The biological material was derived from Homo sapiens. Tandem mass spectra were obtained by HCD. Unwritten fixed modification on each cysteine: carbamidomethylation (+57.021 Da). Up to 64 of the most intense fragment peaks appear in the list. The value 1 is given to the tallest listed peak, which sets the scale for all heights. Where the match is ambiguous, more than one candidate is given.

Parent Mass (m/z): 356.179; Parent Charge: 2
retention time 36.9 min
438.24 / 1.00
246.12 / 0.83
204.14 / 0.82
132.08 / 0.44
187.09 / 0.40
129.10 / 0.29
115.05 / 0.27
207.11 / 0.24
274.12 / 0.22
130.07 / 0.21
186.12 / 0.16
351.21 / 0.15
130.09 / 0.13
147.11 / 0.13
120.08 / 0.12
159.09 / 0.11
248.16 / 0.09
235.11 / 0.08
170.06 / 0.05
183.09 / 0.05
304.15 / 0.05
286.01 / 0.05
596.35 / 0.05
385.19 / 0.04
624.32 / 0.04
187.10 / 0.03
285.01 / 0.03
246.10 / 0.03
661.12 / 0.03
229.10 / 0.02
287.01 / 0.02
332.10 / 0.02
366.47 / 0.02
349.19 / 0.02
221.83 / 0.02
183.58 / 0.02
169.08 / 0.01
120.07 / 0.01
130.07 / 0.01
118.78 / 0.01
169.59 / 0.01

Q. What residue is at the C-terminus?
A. Residue: lysine (K).

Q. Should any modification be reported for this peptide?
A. No, none to report.

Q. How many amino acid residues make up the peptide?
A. A total of 6 residues.

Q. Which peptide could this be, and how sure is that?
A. SWSFGK (confident)

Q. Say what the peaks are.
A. 120.08 immonium F | 129.10 y1-H2O | 130.09 y1-NH3 | 147.11 y1 | 159.09 immonium W | 186.12 y2-H2O | 204.14 y2 | 207.11 int. SF-CO | 235.11 int. SF | 246.12 a2 | 274.12 b2 | 304.15 y5-NH3²⁺ | 351.21 y3 | 438.24 y4 | 624.32 y5

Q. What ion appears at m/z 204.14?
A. The m/z 204.14 peak is y2, meaning the last 2 residues (GK), charge 1+.